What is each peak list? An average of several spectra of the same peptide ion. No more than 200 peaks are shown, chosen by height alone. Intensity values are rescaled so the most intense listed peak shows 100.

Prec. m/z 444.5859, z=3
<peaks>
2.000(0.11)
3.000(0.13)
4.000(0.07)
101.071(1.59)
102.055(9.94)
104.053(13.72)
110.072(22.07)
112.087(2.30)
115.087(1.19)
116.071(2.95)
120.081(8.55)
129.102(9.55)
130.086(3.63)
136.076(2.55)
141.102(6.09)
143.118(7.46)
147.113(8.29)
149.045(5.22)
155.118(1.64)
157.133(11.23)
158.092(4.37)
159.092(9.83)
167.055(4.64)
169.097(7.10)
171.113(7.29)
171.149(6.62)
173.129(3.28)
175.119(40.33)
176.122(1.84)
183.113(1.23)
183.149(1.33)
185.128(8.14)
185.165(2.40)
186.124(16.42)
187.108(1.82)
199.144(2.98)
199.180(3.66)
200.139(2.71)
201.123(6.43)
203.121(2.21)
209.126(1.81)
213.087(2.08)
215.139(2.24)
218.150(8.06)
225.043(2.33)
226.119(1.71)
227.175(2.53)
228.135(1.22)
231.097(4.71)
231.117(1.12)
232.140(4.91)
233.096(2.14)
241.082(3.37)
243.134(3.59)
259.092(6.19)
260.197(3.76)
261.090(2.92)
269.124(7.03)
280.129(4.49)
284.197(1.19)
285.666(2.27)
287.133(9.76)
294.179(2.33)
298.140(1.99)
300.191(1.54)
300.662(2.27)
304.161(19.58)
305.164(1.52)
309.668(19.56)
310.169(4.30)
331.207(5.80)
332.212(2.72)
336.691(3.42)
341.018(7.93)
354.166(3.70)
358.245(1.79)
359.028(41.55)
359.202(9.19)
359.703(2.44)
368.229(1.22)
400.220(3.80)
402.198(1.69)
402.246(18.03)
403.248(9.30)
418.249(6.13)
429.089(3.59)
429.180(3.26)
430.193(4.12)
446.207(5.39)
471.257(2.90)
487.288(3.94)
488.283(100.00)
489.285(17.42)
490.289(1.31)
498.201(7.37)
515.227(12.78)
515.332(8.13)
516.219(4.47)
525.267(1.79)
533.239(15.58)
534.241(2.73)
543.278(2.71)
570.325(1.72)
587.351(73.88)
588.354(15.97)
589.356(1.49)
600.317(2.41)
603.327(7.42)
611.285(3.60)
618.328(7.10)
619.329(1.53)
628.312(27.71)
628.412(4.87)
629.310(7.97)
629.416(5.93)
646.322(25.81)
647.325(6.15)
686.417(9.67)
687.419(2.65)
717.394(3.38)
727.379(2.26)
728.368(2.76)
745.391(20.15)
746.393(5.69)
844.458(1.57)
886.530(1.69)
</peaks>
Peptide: AVVFAVVEGRER, probability 98%
Calculated monoisotopic mass: 1330.7357 Da
Share of listed intensity explained: 47%
Order taken from the database: A1-V2, V3-A5, E8-R10
Marked peaks: 175.119 is y1, 304.161 is y2, 646.322 is y5, 745.391 is y6, 844.458 is y7, 171.113 is b2, 488.283 is b5, 587.351 is b6, 686.417 is b7, 158.092 is y1-NH3, 287.133 is y2-NH3, 628.312 is y5-H2O, 727.379 is y6-H2O, 728.368 is y6-NH3, 143.118 is a2, 171.149 is int(VV-CO), 199.144 is int(VV), 102.055 is imm(E), 112.087 is imm(R-NH3), 120.081 is imm(F), 176.122 is y1+i, 305.164 is y2+i, 489.285 is b5+i, 490.289 is b5+2i, 588.354 is b6+i, 589.356 is b6+2i, 629.310 is y5-H2O+i, 647.325 is y5+i, 687.419 is b7+i, 746.393 is y6+i

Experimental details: Sample species: Escherichia coli. Peptide fragmentation: HCD.